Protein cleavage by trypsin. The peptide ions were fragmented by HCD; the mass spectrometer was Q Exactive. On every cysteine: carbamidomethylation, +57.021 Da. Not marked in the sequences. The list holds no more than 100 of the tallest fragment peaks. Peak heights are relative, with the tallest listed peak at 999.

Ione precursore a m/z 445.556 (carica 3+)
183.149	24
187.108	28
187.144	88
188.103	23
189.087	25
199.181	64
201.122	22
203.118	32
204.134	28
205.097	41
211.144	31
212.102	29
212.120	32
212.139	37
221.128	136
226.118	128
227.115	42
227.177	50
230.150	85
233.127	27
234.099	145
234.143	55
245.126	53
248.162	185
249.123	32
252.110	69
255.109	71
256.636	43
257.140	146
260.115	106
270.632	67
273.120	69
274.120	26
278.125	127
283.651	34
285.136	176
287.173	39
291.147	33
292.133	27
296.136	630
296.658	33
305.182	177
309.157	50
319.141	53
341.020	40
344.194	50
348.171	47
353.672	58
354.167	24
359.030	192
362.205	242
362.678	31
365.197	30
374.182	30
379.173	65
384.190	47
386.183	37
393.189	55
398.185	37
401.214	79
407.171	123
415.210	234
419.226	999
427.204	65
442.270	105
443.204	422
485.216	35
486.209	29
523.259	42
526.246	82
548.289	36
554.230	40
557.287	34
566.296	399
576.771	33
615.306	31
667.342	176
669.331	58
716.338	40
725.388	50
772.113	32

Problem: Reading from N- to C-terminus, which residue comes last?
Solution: Lysine, K.

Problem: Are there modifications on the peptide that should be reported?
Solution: No reportable modification.

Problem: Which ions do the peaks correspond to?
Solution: y(2) +TK at 248.162; y(3) +G at 305.182; y(4) +G at 362.205; y(5) +G at 419.226; y(6) +F at 566.296; y(6)++ at 283.651; y(7) +T at 667.342; b(3) +GTH at 296.136; b(4) +F at 443.204; b(5)++ +P at 270.632; y(2)-H2O at 230.150; y(3)-H2O at 287.173; y(4)-H2O at 344.194; y(5)-H2O at 401.214; y(6)-H2O at 548.289; b(3)-H2O at 278.125; a(4) at 415.210; int(FG) at 205.097; int(TF-CO) at 221.128; int(PQ) at 226.118; int(FP) at 245.126; int(TF) at 249.123; int(HF-CO) at 257.140; int(GGGT) at 273.120; int(HF) at 285.136; int(FGGG) at 319.141; int(THF) at 386.183

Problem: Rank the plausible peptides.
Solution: GTHFPQTFGGGTK [99%]